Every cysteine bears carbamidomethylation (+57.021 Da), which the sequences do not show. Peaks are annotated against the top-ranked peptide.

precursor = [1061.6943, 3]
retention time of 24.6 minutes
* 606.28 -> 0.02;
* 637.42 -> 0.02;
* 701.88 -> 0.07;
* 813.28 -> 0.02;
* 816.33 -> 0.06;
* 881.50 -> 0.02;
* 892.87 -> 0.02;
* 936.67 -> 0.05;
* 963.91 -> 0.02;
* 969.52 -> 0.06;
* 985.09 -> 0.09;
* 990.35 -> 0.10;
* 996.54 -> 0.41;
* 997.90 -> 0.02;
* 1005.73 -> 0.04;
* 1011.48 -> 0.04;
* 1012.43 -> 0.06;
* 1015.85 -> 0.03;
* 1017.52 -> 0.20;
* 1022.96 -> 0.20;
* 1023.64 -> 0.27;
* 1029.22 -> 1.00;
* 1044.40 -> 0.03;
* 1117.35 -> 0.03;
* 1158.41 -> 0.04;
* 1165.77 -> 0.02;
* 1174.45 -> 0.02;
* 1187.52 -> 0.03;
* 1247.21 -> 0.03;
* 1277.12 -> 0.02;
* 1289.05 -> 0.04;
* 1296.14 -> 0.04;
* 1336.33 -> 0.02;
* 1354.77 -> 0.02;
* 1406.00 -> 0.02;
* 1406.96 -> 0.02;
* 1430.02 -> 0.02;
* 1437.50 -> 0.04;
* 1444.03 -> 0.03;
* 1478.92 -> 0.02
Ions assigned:
1174.45,y10+
816.33,y14++
969.52,y24+++
1023.64,y25+++ +Y
1437.50,b11+
990.35,y9-NH3+
1011.48,y18-H3PO4++
1406.00,b24-H3PO4++
1029.22,parent-H3PO4+++
Plausible peptides:
1. NYAES[Phospho]DHS[Phospho]EDEDNDNNS[Phospho]ATTEESNKK (prob. 15%)
2. NYAES[Phospho]DHS[Phospho]EDEDNDNNSATTEES[Phospho]NKK (prob. 15%)
3. NY[Phospho]AES[Phospho]DHSEDEDNDNNS[Phospho]ATTEESNKK (prob. 5%)
4. NY[Phospho]AES[Phospho]DHSEDEDNDNNSATTEES[Phospho]NKK (prob. 5%)
The site of the modification is ambiguous.

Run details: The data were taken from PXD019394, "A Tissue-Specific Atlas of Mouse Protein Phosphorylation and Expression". The origin of the sample is Mus musculus. Recorded for this sample: run type: fraction series; material: testis; extract: phosphopeptides, SCX-IMAC enrichment; fraction: 11. The proteins were cleaved with trypsin. Spectra were acquired by CID fragmentation; the instrument was LTQ Orbitrap. MS2 resolution: low (0.5 m/z tolerance).